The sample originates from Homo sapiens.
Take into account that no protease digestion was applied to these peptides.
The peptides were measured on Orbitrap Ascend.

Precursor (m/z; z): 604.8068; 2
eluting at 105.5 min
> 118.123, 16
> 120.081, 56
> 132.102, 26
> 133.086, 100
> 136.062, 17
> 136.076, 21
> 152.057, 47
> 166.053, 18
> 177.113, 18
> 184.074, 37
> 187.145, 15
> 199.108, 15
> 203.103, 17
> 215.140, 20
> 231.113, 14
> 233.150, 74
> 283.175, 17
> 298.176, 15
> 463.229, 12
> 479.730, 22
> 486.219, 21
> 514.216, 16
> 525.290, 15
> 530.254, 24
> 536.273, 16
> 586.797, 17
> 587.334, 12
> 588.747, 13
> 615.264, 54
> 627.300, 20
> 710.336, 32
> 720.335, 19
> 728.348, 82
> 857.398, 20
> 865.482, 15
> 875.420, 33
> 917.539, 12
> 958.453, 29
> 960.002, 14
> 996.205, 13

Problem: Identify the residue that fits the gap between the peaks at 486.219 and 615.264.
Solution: Subtraction gives 129.045, which matches the residue mass of glutamate (E) (129.043).

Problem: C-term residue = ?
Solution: L/I, leucine or isoleucine.

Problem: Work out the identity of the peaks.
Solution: imm. F 120.08, y1 132.10, b2 199.11, internal-TT 203.10, y2-H2O 215.14, y2 233.15, b5 486.22, internal-PSEAE 514.22, b6 615.26, internal-PSEAEI 627.30, b7-H2O 710.34, b7 728.35, b8-H2O 857.40, b8 875.42, b9-H2O 958.45

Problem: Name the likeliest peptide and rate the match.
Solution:
#1 TPSEAEIFTTL, 99%

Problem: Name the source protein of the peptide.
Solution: Fibronectin type-III domain-containing protein 3A (FNDC3A, Q9Y2H6), residues 357 to 367.

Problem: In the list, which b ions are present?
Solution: b2, b5, b6, b7 and b8.

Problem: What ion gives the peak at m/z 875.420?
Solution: The ion b8 accounts for m/z 875.420: the first 8 residues (TPSEAEIF), charge 1+.

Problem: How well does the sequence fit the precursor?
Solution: theoretical_mz=604.8059; error=+1.5 ppm.